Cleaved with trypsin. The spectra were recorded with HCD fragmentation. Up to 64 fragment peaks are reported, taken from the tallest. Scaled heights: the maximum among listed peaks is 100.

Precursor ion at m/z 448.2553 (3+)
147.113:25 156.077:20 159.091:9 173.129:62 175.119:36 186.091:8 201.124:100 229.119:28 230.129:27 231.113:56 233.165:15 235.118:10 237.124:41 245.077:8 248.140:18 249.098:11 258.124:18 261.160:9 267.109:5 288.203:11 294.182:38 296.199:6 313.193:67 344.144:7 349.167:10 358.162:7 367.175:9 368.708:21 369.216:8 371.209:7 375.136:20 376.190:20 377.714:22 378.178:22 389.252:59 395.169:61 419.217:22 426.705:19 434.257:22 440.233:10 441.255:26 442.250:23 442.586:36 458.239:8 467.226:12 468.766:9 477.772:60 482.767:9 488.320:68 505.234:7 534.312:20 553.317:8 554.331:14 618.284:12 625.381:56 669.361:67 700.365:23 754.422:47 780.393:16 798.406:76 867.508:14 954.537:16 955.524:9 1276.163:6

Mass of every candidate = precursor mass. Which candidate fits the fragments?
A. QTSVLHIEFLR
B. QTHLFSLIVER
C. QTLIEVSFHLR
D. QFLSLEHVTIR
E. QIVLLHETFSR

QFLSLEHVTIR, labeled D. Matching the b and y ions to the spectrum gives 2 for A, 2 for B, 2 for C, 13 for D and 1 for E.

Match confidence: 99%
Ion assignments: internal LS-CO = 173.13; y1 = 175.12; internal LS = 201.12; internal FL-CO = 233.17; a2 = 248.14; internal EH-H2O = 249.10; b2-H2O = 258.12; internal FL = 261.16; internal EH = 267.11; y2 = 288.20; y5 2+ = 313.19; y6-H2O 2+ = 368.71; b3-H2O = 371.21; y6 2+ = 377.71; y3 = 389.25; b7-H2O 2+ = 419.22; y7 2+ = 434.26; precursor-H2O 3+ = 442.25; precursor-H2O 3+ iso1 = 442.59; b4-H2O = 458.24; internal SLEH = 467.23; y8-H2O 2+ = 468.77; y8 2+ = 477.77; y4 = 488.32; y9 2+ = 534.31; y5 = 625.38; b6-H2O = 700.37; y6 = 754.42; y7 = 867.51; y8 = 954.54
Likely co-fragmented peptide: VEDLFFK/2 at m/z 449.24, with y1 = 147.11; b2 = 229.12; y2 = 294.18; b3 = 344.14; y4 = 554.33; y5 = 669.36; y6 = 798.41